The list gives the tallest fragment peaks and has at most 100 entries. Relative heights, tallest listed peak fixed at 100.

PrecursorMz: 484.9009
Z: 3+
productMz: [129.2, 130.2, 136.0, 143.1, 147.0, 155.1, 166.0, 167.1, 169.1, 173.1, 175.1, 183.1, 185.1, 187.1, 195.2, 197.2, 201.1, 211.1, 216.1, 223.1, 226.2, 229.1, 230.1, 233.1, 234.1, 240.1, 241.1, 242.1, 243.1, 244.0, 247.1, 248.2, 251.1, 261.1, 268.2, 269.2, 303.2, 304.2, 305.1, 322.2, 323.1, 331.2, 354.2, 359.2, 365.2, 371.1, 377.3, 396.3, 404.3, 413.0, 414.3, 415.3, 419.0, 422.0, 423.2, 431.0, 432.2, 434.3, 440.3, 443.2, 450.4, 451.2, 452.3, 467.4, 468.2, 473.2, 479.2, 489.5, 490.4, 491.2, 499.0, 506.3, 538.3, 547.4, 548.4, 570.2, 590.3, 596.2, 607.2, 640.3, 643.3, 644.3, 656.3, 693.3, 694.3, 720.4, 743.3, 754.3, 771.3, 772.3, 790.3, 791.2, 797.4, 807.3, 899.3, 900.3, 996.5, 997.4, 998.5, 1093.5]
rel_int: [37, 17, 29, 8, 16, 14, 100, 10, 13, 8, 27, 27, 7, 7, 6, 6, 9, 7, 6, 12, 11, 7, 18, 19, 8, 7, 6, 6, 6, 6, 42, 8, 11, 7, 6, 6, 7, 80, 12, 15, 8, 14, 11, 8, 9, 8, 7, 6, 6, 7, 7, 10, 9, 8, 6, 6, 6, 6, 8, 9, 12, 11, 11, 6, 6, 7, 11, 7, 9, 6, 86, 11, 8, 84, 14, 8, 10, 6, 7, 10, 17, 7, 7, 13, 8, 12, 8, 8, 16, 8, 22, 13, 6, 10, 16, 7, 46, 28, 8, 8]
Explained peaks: 175.1 y1 +R, 304.2 y2 +E, 419.0 y3 +D, 506.3 y4 +S, 643.3 y5 +H, 322.2 y5 2+, 771.3 y6 +Q, 899.3 y8 +GA, 450.4 y8 2+, 996.5 y9 +P, 499.0 y9 2+, 1093.5 y10 +P, 547.4 y10 2+, 247.1 b2 +VM[+15.9949], 640.3 b12 2+, 754.3 y6-NH3, 538.3 y10-H2O 2+, 479.2 precursor-H2O 3+, 644.3 y5 isotope, 772.3 y6 isotope, 900.3 y8 isotope, 997.4 y9 isotope
Suggested sequence: VM[+15.9949]LPPGAQHSDER [firm, 99%]
Chemical formula: C60H97N19O21S
Error: -1.3 ppm
Backbone bonds with an ion: 10 of 12
Protein's organism: Mus musculus
Order not fixed by the main ion series: V1-M2, G6-A7

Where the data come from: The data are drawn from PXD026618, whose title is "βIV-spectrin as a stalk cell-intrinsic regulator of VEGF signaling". The biological material was derived from Mus musculus. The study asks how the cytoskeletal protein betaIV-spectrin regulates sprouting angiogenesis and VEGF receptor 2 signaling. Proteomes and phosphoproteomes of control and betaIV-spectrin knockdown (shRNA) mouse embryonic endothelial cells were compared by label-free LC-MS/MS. Instrument of acquisition: Orbitrap Fusion Lumos. Fragment tolerance: 0.5 m/z.